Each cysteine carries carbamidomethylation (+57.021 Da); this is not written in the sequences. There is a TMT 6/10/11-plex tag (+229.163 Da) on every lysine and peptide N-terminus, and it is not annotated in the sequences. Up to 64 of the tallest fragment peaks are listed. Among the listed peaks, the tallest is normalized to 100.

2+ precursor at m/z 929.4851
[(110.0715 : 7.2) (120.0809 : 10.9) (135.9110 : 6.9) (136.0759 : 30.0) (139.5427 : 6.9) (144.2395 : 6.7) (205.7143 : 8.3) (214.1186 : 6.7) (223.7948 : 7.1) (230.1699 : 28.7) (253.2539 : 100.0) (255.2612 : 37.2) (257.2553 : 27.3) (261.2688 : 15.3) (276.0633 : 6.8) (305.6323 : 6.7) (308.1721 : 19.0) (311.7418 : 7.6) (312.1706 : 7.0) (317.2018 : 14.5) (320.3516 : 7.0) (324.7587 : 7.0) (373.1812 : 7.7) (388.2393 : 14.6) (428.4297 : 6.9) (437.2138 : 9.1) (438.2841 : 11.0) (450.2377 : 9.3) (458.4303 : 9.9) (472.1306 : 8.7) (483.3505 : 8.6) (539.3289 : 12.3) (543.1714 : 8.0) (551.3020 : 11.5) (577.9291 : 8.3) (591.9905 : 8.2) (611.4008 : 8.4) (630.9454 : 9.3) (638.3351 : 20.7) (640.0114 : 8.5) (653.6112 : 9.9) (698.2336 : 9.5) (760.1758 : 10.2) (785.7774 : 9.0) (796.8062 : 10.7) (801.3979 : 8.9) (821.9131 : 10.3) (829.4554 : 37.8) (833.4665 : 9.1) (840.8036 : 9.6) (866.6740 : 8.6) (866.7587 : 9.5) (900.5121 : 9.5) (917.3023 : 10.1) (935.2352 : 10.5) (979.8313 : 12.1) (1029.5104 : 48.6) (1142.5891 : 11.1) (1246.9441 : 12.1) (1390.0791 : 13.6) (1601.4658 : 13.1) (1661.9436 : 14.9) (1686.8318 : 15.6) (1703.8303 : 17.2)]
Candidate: SAYSYIDLPAREPF, probability 0.99
Modified residues: only the fixed ones
Precursor error: +2.4 ppm
Explained intensity: 28%
Organism: Mytilus galloprovincialis
Observed mass: 1856.956 Da
Residues the ladder does not order: I6-D7, P9-F14
Identified fragments:
829.46	y7
317.20	b1
388.24	b2
551.30	b3
638.34	b4
801.40	b5
1029.51	b7
1142.59	b8
438.28	internal LPAR
120.08	imm(F)
136.08	imm(Y)
230.17	whole tag

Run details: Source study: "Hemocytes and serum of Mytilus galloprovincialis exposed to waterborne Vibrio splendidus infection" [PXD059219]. The sample was taken from Mytilus galloprovincialis. Hemolymph pools centrifuged into hemocytes and serum; urea/thiourea/CHAPS lysis, acetone precipitation, TCEP/IAA, trypsin digestion; TMT-10plex labelling (5 control, 5 infected), high-pH reversed-phase fractionation into 8 fractions; nanoLC-MS/MS on LTQ-Orbitrap Elite. The protein sample was treated with trypsin for digestion. Instrument of acquisition: LTQ Orbitrap Elite.